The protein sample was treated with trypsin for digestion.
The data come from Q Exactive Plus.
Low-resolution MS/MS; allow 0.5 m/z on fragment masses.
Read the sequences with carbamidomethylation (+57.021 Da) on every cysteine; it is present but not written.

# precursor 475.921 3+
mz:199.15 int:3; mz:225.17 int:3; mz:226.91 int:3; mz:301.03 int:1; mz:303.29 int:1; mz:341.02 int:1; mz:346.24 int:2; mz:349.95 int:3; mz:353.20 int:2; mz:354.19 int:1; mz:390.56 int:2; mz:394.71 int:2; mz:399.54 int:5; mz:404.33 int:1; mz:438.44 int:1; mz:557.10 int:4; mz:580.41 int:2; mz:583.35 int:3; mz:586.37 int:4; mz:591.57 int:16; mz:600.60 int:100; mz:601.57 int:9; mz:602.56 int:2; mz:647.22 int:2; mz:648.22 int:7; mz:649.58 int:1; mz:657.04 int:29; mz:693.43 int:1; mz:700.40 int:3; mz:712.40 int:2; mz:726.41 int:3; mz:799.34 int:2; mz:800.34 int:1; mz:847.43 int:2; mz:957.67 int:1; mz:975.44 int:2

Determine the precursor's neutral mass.
The neutral mass is 1424.741 Da, from (m/z − 1.00728) × 3.

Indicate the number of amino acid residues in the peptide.
12 residues long.

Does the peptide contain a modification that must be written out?
Nope.

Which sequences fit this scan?
ILSHQFVESHTK [99%]

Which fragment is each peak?
* 700.40 = y6+
* 847.43 = y7+ +F
* 557.10 = y9++ +HQ
* 600.60 = y10++ +S
* 657.04 = y11++ +L
* 726.41 = b6+
* 583.35 = y5-H2O+
* 591.57 = y10-H2O++
* 199.15 = a2+

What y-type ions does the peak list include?
y6, y7, y9, y10 and y11.

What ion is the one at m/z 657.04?
The ion y11++ gives the peak at m/z 657.04; it corresponds to the last 11 residues (LSHQFVESHTK), charge 2+.

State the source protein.
Uncharacterized protein YpeP (ypeP, P54164), residues 205 to 216.

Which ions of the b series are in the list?
b6.